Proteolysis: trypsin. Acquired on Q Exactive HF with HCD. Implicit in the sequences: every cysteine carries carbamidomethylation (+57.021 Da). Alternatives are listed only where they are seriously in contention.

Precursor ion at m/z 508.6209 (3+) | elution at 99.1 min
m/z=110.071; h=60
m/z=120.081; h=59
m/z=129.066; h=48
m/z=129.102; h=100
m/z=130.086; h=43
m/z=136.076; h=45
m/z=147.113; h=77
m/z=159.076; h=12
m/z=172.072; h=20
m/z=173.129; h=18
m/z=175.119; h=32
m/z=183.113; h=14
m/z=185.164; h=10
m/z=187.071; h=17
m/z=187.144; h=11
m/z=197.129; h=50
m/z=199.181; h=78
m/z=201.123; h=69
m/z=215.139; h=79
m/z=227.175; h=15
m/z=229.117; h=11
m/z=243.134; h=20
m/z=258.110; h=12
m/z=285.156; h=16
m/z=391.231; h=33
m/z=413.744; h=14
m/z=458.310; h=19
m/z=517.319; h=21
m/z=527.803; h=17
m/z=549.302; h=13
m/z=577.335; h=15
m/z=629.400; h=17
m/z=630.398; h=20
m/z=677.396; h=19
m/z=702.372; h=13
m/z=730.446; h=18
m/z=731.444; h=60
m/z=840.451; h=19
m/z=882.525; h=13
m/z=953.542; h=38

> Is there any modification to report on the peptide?
Nope.

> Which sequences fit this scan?
AGEITVLYKGTPFK
Probability: 0.99
Not ruled out: none in contention

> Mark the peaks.
129.102 -> y1-H2O, 147.113 -> y1, 120.081 -> F immonium, 129.066 -> b2, 136.076 -> Y immonium, 130.086 -> y1-NH3, 953.542 -> y8, 391.231 -> y3, 840.451 -> y7, 677.396 -> y6, 577.335 -> y10(2+), 549.302 -> y5, 258.110 -> b3

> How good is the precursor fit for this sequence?
The calculated m/z comes out at 508.6205, for an error of +0.9 ppm.

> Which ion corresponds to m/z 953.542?
m/z 953.542 represents y8, namely the last 8 residues (LYKGTPFK), charge 1+.